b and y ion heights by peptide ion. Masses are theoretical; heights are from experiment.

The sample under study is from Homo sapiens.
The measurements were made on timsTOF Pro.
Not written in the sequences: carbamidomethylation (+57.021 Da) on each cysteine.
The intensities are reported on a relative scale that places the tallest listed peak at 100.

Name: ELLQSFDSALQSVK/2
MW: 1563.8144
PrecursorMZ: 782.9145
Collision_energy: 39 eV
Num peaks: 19
243.134 60 b2
246.181 62 y2
333.213 72 y3
356.218 72 b3
461.272 58 y4
484.277 34 b4
571.309 25 b5
574.356 74 y5
645.393 18 y6
718.377 15 b6
732.425 53 y7
833.404 24 b7
847.452 77 y8
991.473 29 b9
994.520 53 y9
1081.552 100 y10
1104.557 37 b10
1209.611 60 y11
1322.695 15 y12

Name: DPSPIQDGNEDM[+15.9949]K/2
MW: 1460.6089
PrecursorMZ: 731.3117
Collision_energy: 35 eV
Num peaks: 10
213.087 37 b2
397.172 100 b4
510.256 76 b5
638.314 17 b6
824.309 76 y7
952.368 71 y8
1065.452 83 y9
1162.505 66 y10
1168.475 69 b11
1249.536 71 y11

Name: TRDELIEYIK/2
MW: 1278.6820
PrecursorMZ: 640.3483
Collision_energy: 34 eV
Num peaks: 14
260.197 10 y2
373.183 63 b3
423.260 56 y3
502.226 33 b4
552.303 50 y4
615.310 83 b5
665.387 13 y5
728.394 25 b6
778.471 10 y6
857.436 100 b7
907.513 20 y7
1020.500 60 b8
1022.540 42 y8
1133.584 17 b9

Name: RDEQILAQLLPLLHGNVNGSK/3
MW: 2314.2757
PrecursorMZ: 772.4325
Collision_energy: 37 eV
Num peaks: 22
291.166 39 y3
321.664 35 b5^2
378.206 31 b6^2
401.178 22 b3
413.725 28 b7^2
477.754 35 b8^2
504.278 32 y5
529.237 20 b4
534.296 46 b9^2
590.838 35 b10^2
639.364 29 b11^2
642.321 100 b5
755.405 24 b6
820.978 22 b14^2
826.442 25 b7
906.510 31 b16^2
925.485 32 y9
954.500 46 b8
956.044 27 b17^2
1067.584 28 b9
1180.668 30 b10
1390.805 17 b12

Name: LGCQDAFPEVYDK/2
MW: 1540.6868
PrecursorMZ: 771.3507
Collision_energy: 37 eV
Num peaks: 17
262.140 48 y2
331.143 44 b3
425.203 65 y3
459.202 42 b4
524.271 41 y4
574.229 48 b5
645.266 22 b6
653.314 16 y5
750.367 100 y6
792.334 29 b7
889.387 14 b8
897.435 42 y7
968.472 55 y8
1083.499 45 y9
1117.498 6 b10
1211.558 18 y10
1371.589 15 y11

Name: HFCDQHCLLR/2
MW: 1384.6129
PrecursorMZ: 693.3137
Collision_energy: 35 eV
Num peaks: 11
285.135 68 b2
288.203 55 y2
560.192 42 b4
561.318 100 y4
688.251 82 b5
698.377 18 y5
826.435 26 y6
941.462 27 y7
1101.493 77 y8
1211.508 18 b9
1248.561 35 y9